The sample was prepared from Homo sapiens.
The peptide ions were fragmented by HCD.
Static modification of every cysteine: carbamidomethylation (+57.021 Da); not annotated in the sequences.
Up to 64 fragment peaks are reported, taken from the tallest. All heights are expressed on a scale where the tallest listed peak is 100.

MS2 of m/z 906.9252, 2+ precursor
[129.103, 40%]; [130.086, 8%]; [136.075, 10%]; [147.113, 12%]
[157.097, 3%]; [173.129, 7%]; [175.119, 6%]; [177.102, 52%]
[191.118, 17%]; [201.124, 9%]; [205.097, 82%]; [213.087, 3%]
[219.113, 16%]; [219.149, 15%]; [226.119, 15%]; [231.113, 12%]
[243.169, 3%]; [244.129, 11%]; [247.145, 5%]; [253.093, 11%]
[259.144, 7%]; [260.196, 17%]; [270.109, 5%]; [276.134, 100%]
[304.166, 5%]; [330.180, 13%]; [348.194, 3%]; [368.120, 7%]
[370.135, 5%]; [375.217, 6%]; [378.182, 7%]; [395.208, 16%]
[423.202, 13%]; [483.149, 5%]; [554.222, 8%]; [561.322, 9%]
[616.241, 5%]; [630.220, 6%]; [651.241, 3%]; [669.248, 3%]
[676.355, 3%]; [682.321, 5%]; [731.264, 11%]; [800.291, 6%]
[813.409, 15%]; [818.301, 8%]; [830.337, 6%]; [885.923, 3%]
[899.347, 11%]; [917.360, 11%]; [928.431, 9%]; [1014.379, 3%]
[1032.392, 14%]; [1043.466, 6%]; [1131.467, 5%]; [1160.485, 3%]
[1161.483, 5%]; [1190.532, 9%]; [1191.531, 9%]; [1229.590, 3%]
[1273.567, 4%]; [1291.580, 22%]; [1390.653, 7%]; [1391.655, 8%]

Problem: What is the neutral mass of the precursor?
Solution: The m/z less the proton mass (1.00728), all multiplied by 2, is 1811.836 Da.

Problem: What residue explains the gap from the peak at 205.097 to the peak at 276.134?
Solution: Taking the difference yields 71.037, in agreement with alanine (A), residue mass 71.037.

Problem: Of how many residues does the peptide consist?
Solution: 16 amino acid residues.

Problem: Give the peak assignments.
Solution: 173.13 = VT-CO internal, 177.10 = a2, 191.12 = FA-CO internal, 201.12 = VT internal, 205.10 = b2, 219.11 = FA internal, 219.15 = FV-CO internal, 243.17 = y2-NH3, 244.13 = DK internal, 247.15 = FV internal, 253.09 = DH internal, 260.20 = y2, 276.13 = b3, 330.18 = FVT-H2O internal, 348.19 = FVT internal, 368.12 = DDH internal, 395.21 = a4, 423.20 = b4, 483.15 = DDHD internal, 561.32 = y5, 676.36 = y6, 813.41 = y7, 928.43 = y8, 1043.47 = y9, 1190.53 = y10, 1191.53 = y10 M+1, 1273.57 = y11-H2O, 1291.58 = y11, 1390.65 = y12, 1391.66 = y12 M+1

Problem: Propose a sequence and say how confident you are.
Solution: GFAFVTFDDHDSVDKI
Posterior probability: 99%
Other candidates: none close

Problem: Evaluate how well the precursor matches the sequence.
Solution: By calculation the m/z is 906.9256, which means an error of -0.4 ppm.

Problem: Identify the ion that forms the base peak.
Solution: The identity of the m/z 276.134 peak is b3: the first 3 residues (GFA), charge 1+.